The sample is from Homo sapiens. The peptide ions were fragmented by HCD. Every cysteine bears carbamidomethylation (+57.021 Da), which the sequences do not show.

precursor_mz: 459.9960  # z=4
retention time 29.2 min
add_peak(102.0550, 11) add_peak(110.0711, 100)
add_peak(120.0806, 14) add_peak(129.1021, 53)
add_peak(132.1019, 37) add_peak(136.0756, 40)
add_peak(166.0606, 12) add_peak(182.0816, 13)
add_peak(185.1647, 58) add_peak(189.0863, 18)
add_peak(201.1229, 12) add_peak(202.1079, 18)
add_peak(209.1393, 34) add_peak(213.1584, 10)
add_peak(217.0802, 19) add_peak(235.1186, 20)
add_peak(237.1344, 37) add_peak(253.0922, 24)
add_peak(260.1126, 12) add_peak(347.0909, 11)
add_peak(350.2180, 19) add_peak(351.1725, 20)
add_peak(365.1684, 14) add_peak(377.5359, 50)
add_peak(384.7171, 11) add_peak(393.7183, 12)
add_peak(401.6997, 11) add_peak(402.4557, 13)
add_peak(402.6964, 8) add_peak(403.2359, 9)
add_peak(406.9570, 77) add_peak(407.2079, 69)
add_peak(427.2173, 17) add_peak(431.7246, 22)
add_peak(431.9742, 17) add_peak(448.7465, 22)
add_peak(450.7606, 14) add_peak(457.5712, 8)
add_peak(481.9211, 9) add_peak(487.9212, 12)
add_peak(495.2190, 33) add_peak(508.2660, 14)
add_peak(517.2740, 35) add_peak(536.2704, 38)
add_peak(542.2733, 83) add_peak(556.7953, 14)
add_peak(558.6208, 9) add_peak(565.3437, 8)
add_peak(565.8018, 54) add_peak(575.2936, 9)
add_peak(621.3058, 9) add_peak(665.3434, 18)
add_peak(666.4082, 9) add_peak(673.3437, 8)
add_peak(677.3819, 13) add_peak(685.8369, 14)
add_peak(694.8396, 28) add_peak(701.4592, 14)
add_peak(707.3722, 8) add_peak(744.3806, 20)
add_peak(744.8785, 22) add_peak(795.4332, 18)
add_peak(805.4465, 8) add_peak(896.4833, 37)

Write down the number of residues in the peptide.
It has 15 residues.

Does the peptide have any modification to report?
No reportable modification.

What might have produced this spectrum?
{"LVHVEEPHTETVRKY": 0.99}

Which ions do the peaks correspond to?
102.0550 [immonium E] | 110.0711 [immonium H] | 136.0756 [immonium Y] | 182.0816 [y1] | 185.1647 [a2] | 201.1229 [internal TV] | 209.1393 [internal VH-CO] | 213.1584 [b2] | 235.1186 [internal PH] | 237.1344 [internal VH] | 350.2180 [b3] | 377.5359 [y9+++] | 406.9570 [y13++++] | 407.2079 [y13++++ iso1] | 431.7246 [y14++++] | 431.9742 [y14++++ iso1] | 448.7465 [y7++] | 495.2190 [internal HVEE] | 508.2660 [y8-H2O++] | 517.2740 [y8++] | 542.2733 [y13+++] | 556.7953 [y9-H2O++] | 565.3437 [y4] | 565.8018 [y9++] | 575.2936 [y14+++] | 685.8369 [y11-H2O++] | 694.8396 [y11++] | 707.3722 [b6] | 744.3806 [y12++] | 744.8785 [y12++ iso1] | 795.4332 [y6] | 896.4833 [y7]